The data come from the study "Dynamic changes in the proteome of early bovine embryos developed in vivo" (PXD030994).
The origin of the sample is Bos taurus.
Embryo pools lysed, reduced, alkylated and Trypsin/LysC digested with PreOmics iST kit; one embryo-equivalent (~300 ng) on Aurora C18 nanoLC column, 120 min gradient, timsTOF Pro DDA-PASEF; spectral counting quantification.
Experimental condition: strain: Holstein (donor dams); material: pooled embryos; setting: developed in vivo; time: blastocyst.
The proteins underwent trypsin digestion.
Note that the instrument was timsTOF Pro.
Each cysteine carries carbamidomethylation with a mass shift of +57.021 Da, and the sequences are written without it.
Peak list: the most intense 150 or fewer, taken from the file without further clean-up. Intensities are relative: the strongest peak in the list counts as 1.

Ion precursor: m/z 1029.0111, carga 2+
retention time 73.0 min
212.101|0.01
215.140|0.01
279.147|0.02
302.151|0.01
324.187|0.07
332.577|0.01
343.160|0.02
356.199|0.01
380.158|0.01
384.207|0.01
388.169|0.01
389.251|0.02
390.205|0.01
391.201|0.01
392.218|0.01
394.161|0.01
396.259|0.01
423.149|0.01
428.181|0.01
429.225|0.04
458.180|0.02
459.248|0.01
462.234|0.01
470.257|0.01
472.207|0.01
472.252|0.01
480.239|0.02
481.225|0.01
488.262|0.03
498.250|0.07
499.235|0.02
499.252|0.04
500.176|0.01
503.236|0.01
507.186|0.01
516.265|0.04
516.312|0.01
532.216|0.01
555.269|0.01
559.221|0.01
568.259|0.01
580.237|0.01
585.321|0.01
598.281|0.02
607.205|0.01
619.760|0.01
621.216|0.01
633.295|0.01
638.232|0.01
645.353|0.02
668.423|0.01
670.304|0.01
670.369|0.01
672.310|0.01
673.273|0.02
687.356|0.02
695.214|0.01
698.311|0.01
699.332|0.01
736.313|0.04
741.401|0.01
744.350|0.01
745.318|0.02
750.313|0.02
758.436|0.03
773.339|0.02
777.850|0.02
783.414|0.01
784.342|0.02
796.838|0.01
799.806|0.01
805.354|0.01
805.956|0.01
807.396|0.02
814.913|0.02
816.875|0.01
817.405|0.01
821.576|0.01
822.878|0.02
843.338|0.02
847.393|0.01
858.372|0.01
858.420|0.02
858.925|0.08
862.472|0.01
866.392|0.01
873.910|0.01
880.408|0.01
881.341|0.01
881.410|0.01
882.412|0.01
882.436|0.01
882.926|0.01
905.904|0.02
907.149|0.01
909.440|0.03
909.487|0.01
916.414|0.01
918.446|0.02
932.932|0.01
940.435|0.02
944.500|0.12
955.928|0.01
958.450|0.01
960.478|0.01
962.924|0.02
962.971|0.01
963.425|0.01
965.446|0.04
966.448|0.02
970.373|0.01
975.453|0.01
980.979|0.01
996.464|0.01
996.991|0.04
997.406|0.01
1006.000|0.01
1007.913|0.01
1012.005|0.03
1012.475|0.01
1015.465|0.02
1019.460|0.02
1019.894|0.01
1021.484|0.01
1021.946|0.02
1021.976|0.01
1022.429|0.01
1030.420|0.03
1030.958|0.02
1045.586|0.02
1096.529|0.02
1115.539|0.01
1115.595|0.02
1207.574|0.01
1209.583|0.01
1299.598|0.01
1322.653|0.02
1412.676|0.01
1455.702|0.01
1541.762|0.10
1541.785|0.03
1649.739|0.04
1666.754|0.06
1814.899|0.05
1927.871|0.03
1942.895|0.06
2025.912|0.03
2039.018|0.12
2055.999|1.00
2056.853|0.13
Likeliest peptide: EIVSSPTNDAVGELEQQLK, 90%
PTMs: none
Chemical formula: C87H145N23O34
Theoretical neutral mass: 2056.0324 Da
Mass error: -12.0 ppm
Share of listed intensity explained: 14%
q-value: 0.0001
Protein: Hook microtubule tethering protein 1 (HOOK1, E1BAT1)
Taxon: Bos taurus
Neutral mass: 2056.008 Da
Residues whose order the peaks leave open: E1-I2, P6-V11, G12-E13, Q16-K19
Interpreted peaks:
y(4)	516.312
y(5)	645.353
y(6)	758.436
y(8)	944.500
y(14)	1541.785
y(15)++	814.913
y(16)++	858.420
y(17)	1814.899
b(5)	516.265
b(13)	1299.598
b(14)	1412.676
b(3)-H2O	324.187
b(5)-H2O	498.250
b(10)-H2O	996.464
a(2)	215.140
b(5)-H2O iso1	499.252